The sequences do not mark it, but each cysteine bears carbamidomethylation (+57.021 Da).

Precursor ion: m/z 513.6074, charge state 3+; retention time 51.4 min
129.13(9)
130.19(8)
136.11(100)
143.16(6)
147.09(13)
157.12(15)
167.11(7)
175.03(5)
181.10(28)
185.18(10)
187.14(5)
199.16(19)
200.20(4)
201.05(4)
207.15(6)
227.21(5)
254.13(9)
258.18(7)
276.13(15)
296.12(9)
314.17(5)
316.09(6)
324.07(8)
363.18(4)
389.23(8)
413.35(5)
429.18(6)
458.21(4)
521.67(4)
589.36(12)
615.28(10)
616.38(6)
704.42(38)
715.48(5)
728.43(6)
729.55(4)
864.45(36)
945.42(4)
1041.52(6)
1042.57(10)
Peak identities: 175.03 is y1 +R, 276.13 is y2 +T, 413.35 is y3 +H, 207.15 is y3++, 615.28 is y5 +TT, 728.43 is y6 +L, 1041.52 is y9 +PDT, 227.21 is b2 +IL, 324.07 is b3 +P, 157.12 is y1-H2O, 704.42 is y13-H2O++, 199.16 is a2, 296.12 is a3, 729.55 is y6 iso1
Possible sequences:
#1 ILPSSPDTLTTHTR (confidence 99%)
Elemental formula: C66H111N19O23
Matched intensity: 32%
Bond coverage: 8 of 13
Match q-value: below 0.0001
Protein match: MIR domain-containing protein (AB1Y20_000761, A0AB34K5R9)
Location: 1698-1711
Taxon: Prymnesium parvum
Observed mass: 1537.800 Da
Order not fixed by the main ion series: P6-T8

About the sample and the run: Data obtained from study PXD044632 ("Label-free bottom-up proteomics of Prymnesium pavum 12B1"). The biological material was derived from Prymnesium parvum. Conditions of this sample: strain: 12B1; material: lyophilized cell pellet; extract: tryptic peptides (urea/SDS lysate). Peptides were generated by digestion with trypsin. MS2 spectra: HCD, acquired on Orbitrap Fusion. MS2 resolution: low (0.5 m/z tolerance).